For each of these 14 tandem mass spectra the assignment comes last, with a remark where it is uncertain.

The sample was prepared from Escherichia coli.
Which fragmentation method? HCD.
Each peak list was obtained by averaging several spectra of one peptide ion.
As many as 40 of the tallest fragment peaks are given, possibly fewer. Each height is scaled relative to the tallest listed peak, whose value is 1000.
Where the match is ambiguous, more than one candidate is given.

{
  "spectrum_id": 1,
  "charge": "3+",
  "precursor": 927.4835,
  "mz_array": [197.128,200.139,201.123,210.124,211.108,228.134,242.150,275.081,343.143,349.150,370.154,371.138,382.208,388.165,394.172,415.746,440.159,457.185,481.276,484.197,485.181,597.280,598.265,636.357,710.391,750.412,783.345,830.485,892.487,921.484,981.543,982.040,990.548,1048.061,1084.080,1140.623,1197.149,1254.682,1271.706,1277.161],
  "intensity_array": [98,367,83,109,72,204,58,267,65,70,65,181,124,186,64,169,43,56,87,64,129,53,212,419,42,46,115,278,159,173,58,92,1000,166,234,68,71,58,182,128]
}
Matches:
1. QVC(cam)NLADPVGQVIDGGVLDSGLRLER	0.90
Peak labels:
990.55  y_19^2+
636.36  y_12^2+
200.14  a_2
830.49  y_7
275.08  C(cam)N internal
598.27  b_5-NH3
228.13  b_2
388.17  b_3
1271.71  y_12
371.14  b_3-NH3
921.48  precursor-H2O^3+
415.75  y_7^2+
1048.06  y_20^2+
892.49  y_17^2+
485.18  b_4-NH3
1277.16  y_24^2+
382.21  PVGQ internal
783.35  b_7-H2O
210.12  b_2-H2O
197.13  PV internal
982.04  y_19-NH3^2+
481.28  PVGQV internal
211.11  b_2-NH3
1197.15  y_23^2+
370.15  b_3-H2O
484.20  b_4-H2O
1254.68  y_12-NH3
981.54  y_19-H2O^2+
597.28  b_5-H2O
750.41  y_14^2+

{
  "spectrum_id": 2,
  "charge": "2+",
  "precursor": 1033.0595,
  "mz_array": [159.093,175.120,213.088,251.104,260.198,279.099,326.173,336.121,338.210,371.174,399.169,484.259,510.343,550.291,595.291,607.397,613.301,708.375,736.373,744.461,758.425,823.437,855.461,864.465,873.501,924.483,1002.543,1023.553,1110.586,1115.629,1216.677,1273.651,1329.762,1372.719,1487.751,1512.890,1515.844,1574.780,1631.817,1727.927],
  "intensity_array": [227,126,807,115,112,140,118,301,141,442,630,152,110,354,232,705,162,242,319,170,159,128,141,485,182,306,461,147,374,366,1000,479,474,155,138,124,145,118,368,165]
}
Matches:
1. Q(pyro)ILPDWLTIEEHPHLLK	0.99
Peak labels:
1216.68  y_10
213.09  PD internal
607.40  y_5
399.17  PDW internal
864.47  y_14^2+
1329.76  y_11
1002.54  y_8
1115.63  y_9
550.29  b_5
736.37  b_6
708.38  a_6
159.09  W immonium
873.50  y_7
744.46  y_6
1727.93  y_14
613.30  PDWLT internal
758.43  y_12^2+
1515.84  y_12
338.21  b_3
326.17  LPD internal
260.20  y_2
510.34  y_4

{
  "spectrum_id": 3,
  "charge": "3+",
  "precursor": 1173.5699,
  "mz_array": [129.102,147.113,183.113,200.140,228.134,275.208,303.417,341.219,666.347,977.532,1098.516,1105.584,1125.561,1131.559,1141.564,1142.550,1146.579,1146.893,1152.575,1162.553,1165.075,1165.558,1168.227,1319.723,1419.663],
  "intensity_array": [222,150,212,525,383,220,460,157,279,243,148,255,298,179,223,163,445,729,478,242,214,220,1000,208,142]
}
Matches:
1. QVLDNLTM(ox)EKSDLEM(ox)QYETLQEELM(ox)ALKK	0.90
Peak labels:
200.14  a_2
228.13  b_2
666.35  b_6-NH3
1105.58  y_9
977.53  y_8
129.10  y_1-H2O
275.21  y_2
1319.72  y_11
341.22  b_3
147.11  y_1

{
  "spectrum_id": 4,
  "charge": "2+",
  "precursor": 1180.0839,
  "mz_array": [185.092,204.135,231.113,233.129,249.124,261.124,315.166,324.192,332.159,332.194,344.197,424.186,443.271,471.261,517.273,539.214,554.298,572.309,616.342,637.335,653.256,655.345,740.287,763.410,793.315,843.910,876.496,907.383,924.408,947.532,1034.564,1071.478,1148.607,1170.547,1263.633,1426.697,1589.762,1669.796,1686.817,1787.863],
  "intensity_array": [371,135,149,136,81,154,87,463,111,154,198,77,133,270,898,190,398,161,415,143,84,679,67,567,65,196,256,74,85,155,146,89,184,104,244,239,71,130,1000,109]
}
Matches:
1. Q(pyro)VLFTTPYYDNSALFVGQQGK	0.99
Peak labels:
1686.82  y_15
517.27  y_5
655.35  b_6-H2O
763.41  y_7
324.19  b_3
616.34  y_6
554.30  b_5-H2O
471.26  b_4
876.50  y_8
1263.63  y_12
1426.70  y_13
843.91  y_15^2+
539.21  PYYD internal
1148.61  y_11
572.31  b_5
947.53  y_9
332.19  y_3
261.12  PY internal
231.11  FT-H2O internal
1034.56  y_10
233.13  PY-CO internal
204.14  y_2
443.27  a_4
1669.80  y_15-NH3
1787.86  y_16
315.17  y_3-NH3
653.26  PYYDN internal
249.12  FT internal
424.19  PYY internal
1589.76  y_14
740.29  PYYDNS internal

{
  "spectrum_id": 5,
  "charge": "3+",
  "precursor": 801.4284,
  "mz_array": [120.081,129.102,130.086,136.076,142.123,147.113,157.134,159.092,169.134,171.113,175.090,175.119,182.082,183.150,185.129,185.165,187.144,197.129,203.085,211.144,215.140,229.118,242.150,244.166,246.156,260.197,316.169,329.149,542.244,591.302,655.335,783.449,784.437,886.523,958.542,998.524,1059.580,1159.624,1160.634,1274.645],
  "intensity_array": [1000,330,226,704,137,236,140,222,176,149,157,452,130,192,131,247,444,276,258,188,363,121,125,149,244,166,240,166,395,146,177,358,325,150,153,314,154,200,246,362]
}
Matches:
1. RAVTAPTATEIMTTSIQVLENR	0.60
2. none of these	0.40
Peak labels:
175.12  y_1
1274.65  y_11-NH3
998.52  b_10
1160.63  y_10
1059.58  y_9
958.54  y_8

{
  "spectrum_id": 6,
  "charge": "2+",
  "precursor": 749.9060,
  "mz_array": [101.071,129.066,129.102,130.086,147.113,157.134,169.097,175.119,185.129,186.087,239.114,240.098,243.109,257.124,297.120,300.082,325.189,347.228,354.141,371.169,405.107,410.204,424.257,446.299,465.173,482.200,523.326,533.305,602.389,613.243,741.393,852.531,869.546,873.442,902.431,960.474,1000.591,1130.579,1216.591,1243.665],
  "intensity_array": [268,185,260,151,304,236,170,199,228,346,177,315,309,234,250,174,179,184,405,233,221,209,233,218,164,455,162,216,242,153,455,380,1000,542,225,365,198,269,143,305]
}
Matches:
1. QGGQQMPAVGVVTVK	0.99
Peak labels:
869.55  y_9
482.20  b_5-NH3
741.39  precursor-NH3^2+
354.14  b_4-NH3
186.09  b_2
243.11  b_3
147.11  y_1
101.07  a_1
129.10  y_1-H2O
602.39  y_6
257.12  QQ internal
424.26  PAVGV internal
371.17  b_4
446.30  y_4
1000.59  y_10
347.23  y_3
325.19  PAVG internal
169.10  PA internal
523.33  PAVGVV internal
613.24  b_6-NH3
130.09  y_1-NH3

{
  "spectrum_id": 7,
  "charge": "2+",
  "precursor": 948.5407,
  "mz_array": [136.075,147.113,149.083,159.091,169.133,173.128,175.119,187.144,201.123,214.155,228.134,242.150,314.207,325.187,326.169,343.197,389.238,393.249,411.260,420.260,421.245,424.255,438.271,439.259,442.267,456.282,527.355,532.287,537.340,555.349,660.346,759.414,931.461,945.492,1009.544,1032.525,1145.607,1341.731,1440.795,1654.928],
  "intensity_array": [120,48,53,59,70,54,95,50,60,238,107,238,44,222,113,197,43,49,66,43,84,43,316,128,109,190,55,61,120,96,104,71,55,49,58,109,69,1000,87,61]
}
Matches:
1. QITLVPVISWVQAGAWK	0.99
Peak labels:
1341.73  y_12
438.27  b_4-H2O
214.16  a_2
242.15  b_2
325.19  b_3-H2O
343.20  b_3
456.28  b_4
439.26  b_4-NH3
537.34  b_5-H2O
326.17  b_3-NH3
1032.53  y_9
228.13  VQ internal
660.35  y_6
555.35  b_5
1440.80  y_13
759.41  y_7
1145.61  y_10
411.26  TLVP internal
1654.93  y_15
532.29  y_5
201.12  IS internal
159.09  W immonium
527.36  a_5
173.13  IS-CO internal
945.49  y_8
147.11  y_1
314.21  TLV internal

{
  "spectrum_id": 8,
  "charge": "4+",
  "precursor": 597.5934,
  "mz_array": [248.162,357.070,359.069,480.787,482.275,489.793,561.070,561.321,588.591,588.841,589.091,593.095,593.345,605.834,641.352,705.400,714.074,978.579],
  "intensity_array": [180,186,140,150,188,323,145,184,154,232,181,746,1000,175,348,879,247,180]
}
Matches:
1. REEIERGQVLAKPGTIKPHTK	0.90
Peak labels:
593.35  b_16^3+
705.40  b_12^2+
593.10  precursor-H2O^4+
641.35  b_11^2+
489.79  y_9^2+
714.07  b_19^3+
482.28  y_4
978.58  y_9
248.16  y_2
605.83  b_10^2+
480.79  y_9-H2O^2+

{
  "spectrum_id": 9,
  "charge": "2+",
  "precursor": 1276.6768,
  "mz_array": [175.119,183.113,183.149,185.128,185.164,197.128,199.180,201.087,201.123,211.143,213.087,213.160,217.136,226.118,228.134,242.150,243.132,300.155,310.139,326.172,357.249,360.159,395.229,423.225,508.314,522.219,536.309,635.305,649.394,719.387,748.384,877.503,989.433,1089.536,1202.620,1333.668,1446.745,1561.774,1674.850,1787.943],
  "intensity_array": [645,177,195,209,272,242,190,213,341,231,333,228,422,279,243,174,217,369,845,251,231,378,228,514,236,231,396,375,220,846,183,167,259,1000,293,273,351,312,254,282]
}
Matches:
1. QTPPDLILLDLMLPGTDGLTLC(cam)R	0.90
Peak labels:
1089.54  y_10
719.39  y_6
310.14  b_3-NH3
175.12  y_1
423.23  PPDL internal
536.31  PPDLI internal
360.16  DLM internal
635.31  b_6-NH3
1446.75  y_13
213.09  b_2-NH3
1561.77  y_14
1202.62  y_11
1787.94  y_16
1333.67  y_12
1674.85  y_15
326.17  PDL internal
522.22  b_5-NH3
211.14  LP internal
649.39  PPDLIL internal
183.15  LP-CO internal
748.38  b_7-NH3

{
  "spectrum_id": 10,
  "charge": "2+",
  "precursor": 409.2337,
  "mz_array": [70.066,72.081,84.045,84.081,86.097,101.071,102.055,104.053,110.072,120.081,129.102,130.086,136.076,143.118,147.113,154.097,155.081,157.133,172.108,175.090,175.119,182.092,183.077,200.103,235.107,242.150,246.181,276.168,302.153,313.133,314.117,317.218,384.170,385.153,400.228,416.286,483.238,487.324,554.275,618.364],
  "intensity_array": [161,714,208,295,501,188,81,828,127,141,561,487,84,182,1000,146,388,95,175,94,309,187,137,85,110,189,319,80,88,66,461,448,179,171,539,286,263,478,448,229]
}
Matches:
1. QAMAVAVK	0.99
Peak labels:
147.11  y_1
104.05  M immonium
72.08  V immonium
129.10  y_1-H2O
400.23  precursor-H2O^2+
130.09  y_1-NH3
487.32  y_5
314.12  b_3-NH3
554.28  b_6-H2O
317.22  y_3
246.18  y_2
84.08  K-NH3 immonium
416.29  y_4
483.24  b_5-H2O
618.36  y_6
84.05  Q-NH3 immonium
242.15  AVA internal
101.07  a_1
182.09  b_2-H2O
384.17  b_4-H2O
172.11  a_2
385.15  b_4-NH3
183.08  b_2-NH3
302.15  MAV internal
200.10  b_2
313.13  b_3-H2O

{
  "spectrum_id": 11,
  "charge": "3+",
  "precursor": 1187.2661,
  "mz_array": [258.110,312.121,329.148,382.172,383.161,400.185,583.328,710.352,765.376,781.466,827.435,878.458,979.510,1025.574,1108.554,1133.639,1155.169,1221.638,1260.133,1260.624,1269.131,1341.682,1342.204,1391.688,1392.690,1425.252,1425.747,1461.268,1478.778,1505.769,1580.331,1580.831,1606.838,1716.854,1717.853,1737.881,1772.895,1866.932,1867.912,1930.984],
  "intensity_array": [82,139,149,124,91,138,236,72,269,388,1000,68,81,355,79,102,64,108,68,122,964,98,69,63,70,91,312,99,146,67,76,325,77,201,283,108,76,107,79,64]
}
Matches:
1. QEAAPAAAPAPAAGVKEVN(deam)VPDIGGDEVEVTEVMVK	0.90
Peak labels:
1580.83  y_32^2+
1425.75  y_28^2+
1717.85  y_16 iso1
1716.85  y_16
329.15  b_3
312.12  b_3-NH3
400.19  b_4
382.17  b_4-H2O
1260.62  y_11-NH3
1461.27  y_29^2+
1341.68  y_26^2+
383.16  b_4-NH3
258.11  b_2
710.35  b_8
1392.69  y_13 iso1
1342.20  y_26^2+ iso1
878.46  b_10
1930.98  y_18
1391.69  y_13

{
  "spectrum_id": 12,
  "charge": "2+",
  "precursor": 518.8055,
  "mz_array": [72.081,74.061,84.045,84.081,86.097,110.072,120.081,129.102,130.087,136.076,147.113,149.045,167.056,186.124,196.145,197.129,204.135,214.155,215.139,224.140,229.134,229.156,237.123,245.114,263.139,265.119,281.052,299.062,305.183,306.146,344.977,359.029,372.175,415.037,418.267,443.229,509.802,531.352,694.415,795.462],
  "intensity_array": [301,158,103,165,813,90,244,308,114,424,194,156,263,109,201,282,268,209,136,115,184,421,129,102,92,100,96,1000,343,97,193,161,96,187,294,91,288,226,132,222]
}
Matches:
1. QLTYILTGK	0.99
Peak labels:
86.10  L/I immonium
136.08  Y immonium
305.18  y_3
129.10  y_1-H2O
418.27  y_4
509.80  precursor-H2O^2+
197.13  LT-H2O internal
204.14  y_2
531.35  y_5
795.46  y_7
214.16  a_2
147.11  y_1
84.08  K-NH3 immonium
74.06  T immonium
215.14  LT internal
694.42  y_6
237.12  TY-CO internal
224.14  b_2-H2O
130.09  y_1-NH3
186.12  y_2-H2O
84.05  Q-NH3 immonium
265.12  TY internal

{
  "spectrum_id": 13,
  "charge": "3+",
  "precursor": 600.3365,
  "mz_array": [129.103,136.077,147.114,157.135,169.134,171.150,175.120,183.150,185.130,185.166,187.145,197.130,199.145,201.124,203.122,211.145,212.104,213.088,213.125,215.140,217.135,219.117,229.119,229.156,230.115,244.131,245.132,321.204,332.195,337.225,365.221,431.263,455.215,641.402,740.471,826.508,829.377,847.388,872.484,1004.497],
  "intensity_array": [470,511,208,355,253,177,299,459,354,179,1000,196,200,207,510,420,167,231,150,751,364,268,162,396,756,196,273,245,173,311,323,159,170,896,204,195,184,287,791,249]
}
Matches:
1. QTYPDLEIVVPLVNAK	0.90
Peak labels:
641.40  y_6
230.12  b_2
136.08  Y immonium
129.10  y_1-H2O
847.39  b_7
321.20  y_6^2+
213.09  b_2-NH3
147.11  y_1
201.12  y_2-NH3
740.47  y_7
829.38  b_7-H2O
332.20  y_3
455.22  PDLE internal
212.10  b_2-H2O
431.26  y_4

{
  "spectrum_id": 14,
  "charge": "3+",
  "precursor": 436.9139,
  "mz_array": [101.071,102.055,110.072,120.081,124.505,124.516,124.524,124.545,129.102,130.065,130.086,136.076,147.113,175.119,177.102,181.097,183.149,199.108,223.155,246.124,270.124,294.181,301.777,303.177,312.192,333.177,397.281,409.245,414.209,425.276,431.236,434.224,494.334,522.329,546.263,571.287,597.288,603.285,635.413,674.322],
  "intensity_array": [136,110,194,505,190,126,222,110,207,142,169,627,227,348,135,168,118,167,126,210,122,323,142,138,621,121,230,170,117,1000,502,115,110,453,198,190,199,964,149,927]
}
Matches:
1. PTILPLAGDQQR	0.99
Peak labels:
425.28  b_4
603.29  y_5
674.32  y_6
312.19  b_3
431.24  y_3
522.33  b_5
175.12  y_1
294.18  b_3-H2O
397.28  a_4
546.26  y_4
181.10  b_2-H2O
199.11  b_2
635.41  b_6
303.18  y_2
101.07  Q immonium
414.21  y_3-NH3
434.22  y_8-NH3^2+
494.33  a_5